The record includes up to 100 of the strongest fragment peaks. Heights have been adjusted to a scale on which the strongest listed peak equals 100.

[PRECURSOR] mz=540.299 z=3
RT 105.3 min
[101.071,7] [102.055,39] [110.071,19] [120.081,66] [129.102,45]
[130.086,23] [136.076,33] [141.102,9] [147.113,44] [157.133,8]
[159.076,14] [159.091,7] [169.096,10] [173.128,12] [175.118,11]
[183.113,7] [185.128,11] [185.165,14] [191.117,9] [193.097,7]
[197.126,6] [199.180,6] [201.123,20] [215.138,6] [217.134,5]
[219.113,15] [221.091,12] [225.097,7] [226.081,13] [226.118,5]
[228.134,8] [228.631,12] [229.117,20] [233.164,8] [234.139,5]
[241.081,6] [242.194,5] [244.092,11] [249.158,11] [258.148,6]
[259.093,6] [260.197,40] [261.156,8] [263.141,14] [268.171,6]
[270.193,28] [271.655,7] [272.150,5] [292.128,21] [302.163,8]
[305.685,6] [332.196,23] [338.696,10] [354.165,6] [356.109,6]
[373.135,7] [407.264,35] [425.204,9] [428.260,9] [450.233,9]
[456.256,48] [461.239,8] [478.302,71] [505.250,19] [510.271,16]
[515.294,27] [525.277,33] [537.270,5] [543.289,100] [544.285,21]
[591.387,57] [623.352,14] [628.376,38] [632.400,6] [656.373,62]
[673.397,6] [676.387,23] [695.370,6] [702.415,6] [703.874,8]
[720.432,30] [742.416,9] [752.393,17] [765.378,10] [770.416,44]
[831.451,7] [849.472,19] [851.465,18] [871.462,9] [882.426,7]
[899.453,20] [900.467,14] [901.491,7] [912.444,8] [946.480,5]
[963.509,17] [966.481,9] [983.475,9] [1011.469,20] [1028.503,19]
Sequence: RIE[+57.0215]SLNEEIAFLK
Estimated confidence: more likely than not
Competing matches: [+57.0215]-RIESLNEEIAFLK, less likely
The doubt is over which residue is modified.
From protein: Desmin (Des, P31001) | Precursor neutral mass: 1617.875 Da
Annotation under the best match: b4 = 543.289, y4 = 478.302, imm(F) = 120.081, b5 = 656.373, y5 = 591.387, b3 = 456.256, y1-H2O = 129.102, y1 = 147.113, b6 = 770.416, y2 = 260.197, imm(E) = 102.055, a5 = 628.376, y3 = 407.264, b4-H2O = 525.277, y6 = 720.432, b2 = 270.193, a4 = 515.294, y1-NH3 = 130.086, int IAF = 332.196, int SL = 201.123, b8-NH3 = 1011.469, b7 = 899.453, y7 = 849.472, b8 = 1028.503, y8 = 963.509, int AF = 219.113, b4-H2O^2 = 263.141, int NE-H2O = 226.081, int SL-CO = 173.128, b3^2 = 228.631, int IA = 185.128, int NE = 244.092, a3 = 428.260, int AF-CO = 191.117, b7^2 = 450.233, a7 = 871.462, a6 = 742.416, int LN = 228.134, int EIAF = 461.239, int IA-CO = 157.133, int NEE = 373.135, b7-NH3 = 882.426, int SL-H2O = 183.113, int EE-H2O = 241.081, y6-H2O = 702.415, int EE = 259.093, a2 = 242.194, y8-NH3 = 946.480, b4^2 = 272.150

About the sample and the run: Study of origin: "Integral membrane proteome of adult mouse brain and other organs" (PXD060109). The analysed material came from Mus musculus. Conditions of this sample: genotype: wild type; material: bladder; extract: integral membrane fraction (carbonate-extracted); time: adult. Proteins were proteolysed with trypsin.